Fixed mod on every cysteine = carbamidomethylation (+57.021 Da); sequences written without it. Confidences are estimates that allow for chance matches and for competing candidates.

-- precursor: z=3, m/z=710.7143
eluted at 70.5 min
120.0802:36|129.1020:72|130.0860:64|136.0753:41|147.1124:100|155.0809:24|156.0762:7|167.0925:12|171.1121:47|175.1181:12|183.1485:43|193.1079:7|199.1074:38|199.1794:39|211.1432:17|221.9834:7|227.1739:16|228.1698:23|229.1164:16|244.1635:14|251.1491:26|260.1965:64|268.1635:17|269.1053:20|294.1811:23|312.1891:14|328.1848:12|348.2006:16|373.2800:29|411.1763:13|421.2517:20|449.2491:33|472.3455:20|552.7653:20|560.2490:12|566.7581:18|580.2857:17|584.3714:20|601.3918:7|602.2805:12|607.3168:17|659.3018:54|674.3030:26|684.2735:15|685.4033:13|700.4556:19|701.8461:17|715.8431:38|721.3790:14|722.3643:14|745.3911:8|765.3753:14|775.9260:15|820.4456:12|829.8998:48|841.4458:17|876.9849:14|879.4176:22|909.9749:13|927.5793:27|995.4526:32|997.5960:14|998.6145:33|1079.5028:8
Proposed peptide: TPLHMAASEGHANIVEVLLK
Estimated confidence: 99%
Modifications: none | Formula: C94H156N26O28S | Error: -4.3 ppm | Share of listed intensity explained: 75% | Bond coverage: 15 of 19 | Precursor neutral mass: 2129.121 Da | Order not fixed by the main ion series: T1-P2, S8-G10
Annotation:
120.0802:36 <?>|129.1020:72 <y1-18>|130.0860:64 <y1-17>|136.0753:41 <?>|147.1124:100 <y1>|155.0809:24 <?>|156.0762:7 <?>|167.0925:12 <?>|171.1121:47 <a2>|175.1181:12 <?>|183.1485:43 <PL-28 internal>|193.1079:7 <?>|199.1074:38 <b2>|199.1794:39 <LL-28 internal>|211.1432:17 <PL internal>|221.9834:7 <?>|227.1739:16 <LL internal>|228.1698:23 <?>|229.1164:16 <VE internal>|244.1635:14 <?>|251.1491:26 <LH internal>|260.1965:64 <y2>|268.1635:17 <?>|269.1053:20 <HM internal>|294.1811:23 <b3-18>|312.1891:14 <b3>|328.1848:12 <VEV internal>|348.2006:16 <PLH internal>|373.2800:29 <y3>|411.1763:13 <HMAA internal>|421.2517:20 <a4>|449.2491:33 <b4>|472.3455:20 <y4>|552.7653:20 <?>|560.2490:12 <?>|566.7581:18 <b11^2>|580.2857:17 <b5>|584.3714:20 <y5-17>|601.3918:7 <y5>|602.2805:12 <b12^2>|607.3168:17 <?>|659.3018:54 <b13^2>|674.3030:26 <?>|684.2735:15 <?>|685.4033:13 <?>|700.4556:19 <y6>|701.8461:17 <?>|715.8431:38 <b14^2>|721.3790:14 <?>|722.3643:14 <b7>|745.3911:8 <?>|765.3753:14 <b15^2>|775.9260:15 <y15^2>|820.4456:12 <?>|829.8998:48 <b16^2>|841.4458:17 <y16^2>|876.9849:14 <?>|879.4176:22 <b17^2>|909.9749:13 <y17^2>|927.5793:27 <y8>|995.4526:32 <b10>|997.5960:14 <?>|998.6145:33 <y9>|1079.5028:8 <?>

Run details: Organism(s): Mus musculus. Recorded for this sample: material: male germ cells; fraction: fraction 4. Protein digestion was performed with trypsin. The measurements used Q Exactive HF as the mass spectrometer and HCD for fragmentation.